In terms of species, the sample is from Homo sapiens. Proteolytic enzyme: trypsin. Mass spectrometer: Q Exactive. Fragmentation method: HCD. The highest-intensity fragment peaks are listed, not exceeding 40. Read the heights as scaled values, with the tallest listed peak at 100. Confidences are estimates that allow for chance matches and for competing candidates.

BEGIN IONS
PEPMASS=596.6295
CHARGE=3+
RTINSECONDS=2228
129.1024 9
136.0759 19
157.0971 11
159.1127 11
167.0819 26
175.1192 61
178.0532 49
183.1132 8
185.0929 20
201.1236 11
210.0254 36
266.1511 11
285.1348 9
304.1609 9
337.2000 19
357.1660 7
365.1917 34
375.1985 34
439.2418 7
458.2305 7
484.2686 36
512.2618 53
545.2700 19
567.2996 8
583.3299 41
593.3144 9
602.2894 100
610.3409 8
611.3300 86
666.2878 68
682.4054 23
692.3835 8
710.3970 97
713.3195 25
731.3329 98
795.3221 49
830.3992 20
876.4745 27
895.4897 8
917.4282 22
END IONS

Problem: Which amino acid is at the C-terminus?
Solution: Arginine (R)

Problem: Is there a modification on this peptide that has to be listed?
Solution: Yes, it is modified: oxidation on M14.

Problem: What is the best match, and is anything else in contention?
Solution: GGLHFVVPSVEGSM[Oxidation]AER (prob. 99%)

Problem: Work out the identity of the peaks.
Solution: y(1) at 175.12, y(2) at 304.16, y(3) at 375.20, y(6) at 666.29, y(7) at 795.32, b(4) at 365.19, b(5) at 512.26, b(6) at 611.33, b(7) at 710.40, y(5)-CH4SO at 545.27, y(6)-CH4SO at 602.29, y(7)-CH4SO at 731.33, y(8)-CH4SO at 830.40, y(9)-CH4SO at 917.43, b(6)-H2O at 593.31, b(7)-H2O at 692.38, b(9)-H2O at 876.47, a(4) at 337.20, a(5) at 484.27, a(7) at 682.41, int(PS-CO) at 157.10, int(PS-H2O) at 167.08, int(PS) at 185.09, int(HF) at 285.13